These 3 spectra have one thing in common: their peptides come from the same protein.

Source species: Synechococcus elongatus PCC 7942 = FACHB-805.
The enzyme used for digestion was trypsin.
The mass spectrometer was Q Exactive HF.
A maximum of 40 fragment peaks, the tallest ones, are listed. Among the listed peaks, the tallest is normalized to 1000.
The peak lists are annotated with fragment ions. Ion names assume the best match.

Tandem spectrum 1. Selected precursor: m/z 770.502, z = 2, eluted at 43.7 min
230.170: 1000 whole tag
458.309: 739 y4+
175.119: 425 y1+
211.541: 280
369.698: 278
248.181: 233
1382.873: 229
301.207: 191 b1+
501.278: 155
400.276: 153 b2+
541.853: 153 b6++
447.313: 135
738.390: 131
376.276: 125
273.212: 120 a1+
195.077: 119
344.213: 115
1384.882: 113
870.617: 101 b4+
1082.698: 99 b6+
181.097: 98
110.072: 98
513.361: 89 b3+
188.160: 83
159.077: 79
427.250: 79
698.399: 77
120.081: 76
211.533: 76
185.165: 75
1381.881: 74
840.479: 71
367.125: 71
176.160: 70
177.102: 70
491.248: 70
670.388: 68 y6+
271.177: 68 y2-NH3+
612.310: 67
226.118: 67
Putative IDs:
1. (+229.16)-AVLK(+229.16)PDGIIR (99%)

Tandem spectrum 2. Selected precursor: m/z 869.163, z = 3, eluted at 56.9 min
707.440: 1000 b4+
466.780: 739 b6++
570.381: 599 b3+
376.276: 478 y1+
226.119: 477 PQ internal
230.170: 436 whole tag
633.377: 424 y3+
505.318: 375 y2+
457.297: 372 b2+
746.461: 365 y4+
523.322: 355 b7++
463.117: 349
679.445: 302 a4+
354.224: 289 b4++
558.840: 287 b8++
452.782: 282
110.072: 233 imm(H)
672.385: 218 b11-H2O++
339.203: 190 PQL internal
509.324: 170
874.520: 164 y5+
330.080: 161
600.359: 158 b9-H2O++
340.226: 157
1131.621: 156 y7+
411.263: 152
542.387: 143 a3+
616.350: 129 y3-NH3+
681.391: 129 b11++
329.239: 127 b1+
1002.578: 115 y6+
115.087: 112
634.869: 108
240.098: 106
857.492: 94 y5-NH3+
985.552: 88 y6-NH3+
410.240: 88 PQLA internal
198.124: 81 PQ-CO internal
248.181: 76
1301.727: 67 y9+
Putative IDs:
1. (+229.16)-VQLHPQLATSGIEQQLQEK(+229.16) (99%)

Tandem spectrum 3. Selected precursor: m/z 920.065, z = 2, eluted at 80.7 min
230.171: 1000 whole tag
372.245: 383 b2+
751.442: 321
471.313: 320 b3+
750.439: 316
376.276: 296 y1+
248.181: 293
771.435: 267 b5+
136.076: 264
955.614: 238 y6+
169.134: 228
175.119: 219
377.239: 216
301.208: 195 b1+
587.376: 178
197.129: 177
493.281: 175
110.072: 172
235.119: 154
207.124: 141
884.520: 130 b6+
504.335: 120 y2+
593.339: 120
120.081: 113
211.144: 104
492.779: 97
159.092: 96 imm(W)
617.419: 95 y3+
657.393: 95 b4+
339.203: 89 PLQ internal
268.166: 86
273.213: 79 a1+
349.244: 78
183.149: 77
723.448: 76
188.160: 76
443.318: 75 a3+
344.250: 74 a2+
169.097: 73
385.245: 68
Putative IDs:
1. (+229.16)-AAVWNLPLQLQK(+229.16) (99%)

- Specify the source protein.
  Methylase involved in ubiquinone/menaquinone biosynthesis-like (Synpcc7942_0046, Q31S91).

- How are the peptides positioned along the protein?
  AVLKPDGIIR (150-159), AAVWNLPLQLQK (211-222), VQLHPQLATSGIEQQLQEK (340-358).

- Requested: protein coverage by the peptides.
  A total of 41 of 447 residues (9%).